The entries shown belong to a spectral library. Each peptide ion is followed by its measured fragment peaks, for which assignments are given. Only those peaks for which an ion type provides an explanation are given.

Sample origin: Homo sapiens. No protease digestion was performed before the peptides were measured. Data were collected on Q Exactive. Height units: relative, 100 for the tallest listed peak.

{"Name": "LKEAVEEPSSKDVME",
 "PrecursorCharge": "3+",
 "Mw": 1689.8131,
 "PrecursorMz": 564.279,
 "ms2": [[892.4006, 100, "y8"], [148.0599, 90, "y1"], [102.0549, 61, "Imm-E"], [130.0495, 32, "y1-18"], [799.4159, 28, "b7"], [104.0530, 26, "Imm-M"], [614.3088, 24, "int. PSSKDV"], [795.3516, 21, "y7"], [670.3705, 19, "b6"], [657.3350, 16, "b12^2"], [242.1852, 15, "b2"], [515.2402, 14, "int. PSSKD"], [279.0991, 14, "y2"], [513.3336, 11, "a5"], [708.3148, 11, "y6"], [541.3316, 11, "b5"], [706.8676, 10, "b13^2"]]}
Probability correct: 0.99

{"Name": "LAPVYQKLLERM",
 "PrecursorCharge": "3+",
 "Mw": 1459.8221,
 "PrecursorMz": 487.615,
 "ms2": [[1276.7004, 100, "y10"], [1080.5815, 54, "y8"], [169.1325, 23, "int. PV-28"], [661.3708, 20, "y5"], [789.4628, 20, "y6"], [157.1329, 20, "a2"], [1179.6550, 18, "y9"], [548.2819, 18, "y4"], [197.1277, 15, "int. PV"], [185.1281, 11, "b2"], [917.5200, 9, "y7"], [136.0751, 6, "Imm-Y"], [435.1999, 6, "y3"], [292.1273, 6, "int. YQ"], [450.7512, 3, "y7-17^2"], [674.3766, 3, "y11^2"], [450.2589, 3, "y7-18^2"], [306.1577, 3, "y2"]]}
Probability correct: 0.99